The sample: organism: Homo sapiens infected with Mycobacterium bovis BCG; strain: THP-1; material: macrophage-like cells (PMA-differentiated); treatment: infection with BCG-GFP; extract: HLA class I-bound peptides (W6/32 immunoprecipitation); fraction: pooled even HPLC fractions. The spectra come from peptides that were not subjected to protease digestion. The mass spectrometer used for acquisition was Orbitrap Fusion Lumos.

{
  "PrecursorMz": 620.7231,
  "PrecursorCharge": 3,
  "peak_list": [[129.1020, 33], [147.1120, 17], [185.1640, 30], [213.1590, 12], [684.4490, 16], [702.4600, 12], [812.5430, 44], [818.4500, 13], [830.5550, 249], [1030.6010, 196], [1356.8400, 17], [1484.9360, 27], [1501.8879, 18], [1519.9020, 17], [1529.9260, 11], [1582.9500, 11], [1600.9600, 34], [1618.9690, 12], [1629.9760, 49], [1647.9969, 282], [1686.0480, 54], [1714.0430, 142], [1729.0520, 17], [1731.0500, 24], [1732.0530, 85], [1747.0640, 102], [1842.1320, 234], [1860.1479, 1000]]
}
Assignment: IVYKIRAADKRSKALK (confidence 0.99)
Chemical formula: C84H150N26O21; Mass error: +0.3 ppm; Matched intensity: 85%; Cleavages seen: 9 of 15; Protein match: ATP synthase F(0) complex subunit j, mitochondrial (ATP5MJ, P56378); Measured neutral mass: 1859.147 Da; Order taken from the database: I5-D9, R11-K13
Marked peaks:
1860.1479,precursor
1647.9969,y14
830.5550,y7
1030.6010,b9
1714.0430,b15
1747.0640,y15
1686.0480,a15
1629.9760,y14-H2O
812.5430,y7-H2O
1600.9600,b14
129.1020,y1-H2O
185.1640,a2
1484.9360,y13
1729.0520,y15-H2O
1356.8400,y12
147.1120,y1
684.4490,y6-H2O
213.1590,b2
702.4600,y6
1529.9260,b13
1582.9500,b14-H2O